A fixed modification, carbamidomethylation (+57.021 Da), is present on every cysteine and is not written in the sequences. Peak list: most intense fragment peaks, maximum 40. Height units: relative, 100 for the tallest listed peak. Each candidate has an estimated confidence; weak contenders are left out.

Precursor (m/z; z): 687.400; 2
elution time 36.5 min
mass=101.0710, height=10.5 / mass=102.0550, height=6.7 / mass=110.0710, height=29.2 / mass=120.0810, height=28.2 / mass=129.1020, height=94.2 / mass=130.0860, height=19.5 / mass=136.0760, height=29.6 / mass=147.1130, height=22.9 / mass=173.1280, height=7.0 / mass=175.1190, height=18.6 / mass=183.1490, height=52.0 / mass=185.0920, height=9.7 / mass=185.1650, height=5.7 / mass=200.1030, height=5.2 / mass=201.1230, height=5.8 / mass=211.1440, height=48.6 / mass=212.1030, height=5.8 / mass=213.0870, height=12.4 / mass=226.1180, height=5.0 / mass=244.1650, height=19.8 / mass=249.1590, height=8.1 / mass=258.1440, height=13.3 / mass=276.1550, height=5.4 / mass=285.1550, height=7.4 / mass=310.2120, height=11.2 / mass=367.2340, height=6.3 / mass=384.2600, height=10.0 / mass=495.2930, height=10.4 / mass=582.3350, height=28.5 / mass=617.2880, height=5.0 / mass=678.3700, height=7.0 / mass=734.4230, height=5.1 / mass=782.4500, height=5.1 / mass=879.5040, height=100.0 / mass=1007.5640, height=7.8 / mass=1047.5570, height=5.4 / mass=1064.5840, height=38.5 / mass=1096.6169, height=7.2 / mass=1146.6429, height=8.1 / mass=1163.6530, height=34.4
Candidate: PIVGQPSIPGGPVR, probability 99%
Elemental formula: C62H104N18O17; Intensity explained: 55%; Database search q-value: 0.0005; Taxon: Bos taurus
Peaks accounted for: 101.0710 -> Q immonium; 173.1280 -> SI-CO internal; 175.1190 -> y1+; 183.1490 -> a2+; 185.0920 -> PS internal; 201.1230 -> SI internal; 211.1440 -> b2+; 212.1030 -> PGG internal; 226.1180 -> QP internal; 285.1550 -> VGQ internal; 310.2120 -> b3+; 367.2340 -> b4+; 495.2930 -> b5+; 582.3350 -> y6+; 782.4500 -> y8+; 879.5040 -> y9+; 1007.5640 -> y10+; 1047.5570 -> y11-NH3+; 1064.5840 -> y11+; 1163.6530 -> y12+

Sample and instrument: Organisms in this study: Homo sapiens and Mycobacterium tuberculosis H37Rv. Recorded for this sample: material: exhaled breath condensate; extract: total protein, trypsin digest. Proteins were digested with trypsin. Measured on Q Exactive HF-X.